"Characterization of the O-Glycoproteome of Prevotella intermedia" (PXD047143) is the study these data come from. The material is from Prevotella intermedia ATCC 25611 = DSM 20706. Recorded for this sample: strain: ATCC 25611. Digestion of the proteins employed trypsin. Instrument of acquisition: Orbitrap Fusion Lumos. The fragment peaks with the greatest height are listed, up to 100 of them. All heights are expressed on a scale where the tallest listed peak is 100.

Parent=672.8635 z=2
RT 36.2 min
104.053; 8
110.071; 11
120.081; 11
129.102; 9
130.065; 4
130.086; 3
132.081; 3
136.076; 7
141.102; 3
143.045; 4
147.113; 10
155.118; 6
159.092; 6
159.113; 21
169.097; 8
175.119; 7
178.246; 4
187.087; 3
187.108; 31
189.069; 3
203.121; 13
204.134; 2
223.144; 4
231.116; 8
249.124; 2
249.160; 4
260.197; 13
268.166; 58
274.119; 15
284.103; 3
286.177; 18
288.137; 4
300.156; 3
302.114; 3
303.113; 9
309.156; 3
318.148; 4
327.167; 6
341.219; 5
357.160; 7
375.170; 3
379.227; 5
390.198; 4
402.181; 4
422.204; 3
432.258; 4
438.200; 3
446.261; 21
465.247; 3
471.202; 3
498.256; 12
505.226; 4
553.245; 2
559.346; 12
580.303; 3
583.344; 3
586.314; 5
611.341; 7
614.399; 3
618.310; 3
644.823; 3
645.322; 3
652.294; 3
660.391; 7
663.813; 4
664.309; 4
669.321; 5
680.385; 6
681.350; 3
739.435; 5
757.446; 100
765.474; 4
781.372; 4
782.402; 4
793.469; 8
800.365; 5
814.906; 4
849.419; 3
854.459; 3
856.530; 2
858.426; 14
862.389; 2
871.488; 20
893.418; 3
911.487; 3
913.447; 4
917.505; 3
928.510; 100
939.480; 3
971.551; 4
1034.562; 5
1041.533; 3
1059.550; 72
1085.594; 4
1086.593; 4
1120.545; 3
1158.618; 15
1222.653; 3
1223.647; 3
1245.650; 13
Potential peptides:
  VSVMGNPTLGEIK - confident, 99%
Mods: none | Formula: C58H101N15O19S | Theoretical neutral mass: 1343.7119 Da | Error: +0.4 ppm | Intensity explained: 69% | Backbone bonds with an ion: 11 of 12 | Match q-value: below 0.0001 | Measured neutral mass: 1343.712 Da | Residues whose order the peaks leave open: G10-E11
Matched peaks:
| m/z | ion |
|---|---|
| 104.053 | imm(M) |
| 129.102 | y1-H2O |
| 130.086 | y1-NH3 |
| 147.113 | y1 |
| 159.113 | a2 |
| 169.097 | b2-H2O |
| 187.108 | b2 |
| 189.069 | internal MG |
| 203.121 | internal VM-CO |
| 231.116 | internal VM |
| 260.197 | y2 |
| 268.166 | b3-H2O |
| 286.177 | b3 |
| 288.137 | internal VMG |
| 300.156 | internal LGE |
| 303.113 | internal MGN |
| 318.148 | internal SVM |
| 375.170 | internal SVMG |
| 379.227 | y7++ |
| 402.181 | internal VMGN |
| 446.261 | y4 |
| 498.256 | internal PTLGE |
| 559.346 | y5 |
| 611.341 | internal PTLGEI |
| 660.391 | y6 |
| 739.435 | y7-H2O |
| 757.446 | y7 |
| 854.459 | y8-NH3 |
| 871.488 | y8 |
| 911.487 | y9-NH3 |
| 928.510 | y9 |
| 1041.533 | y10-H2O |
| 1059.550 | y10 |
| 1158.618 | y11 |
| 1245.650 | y12 |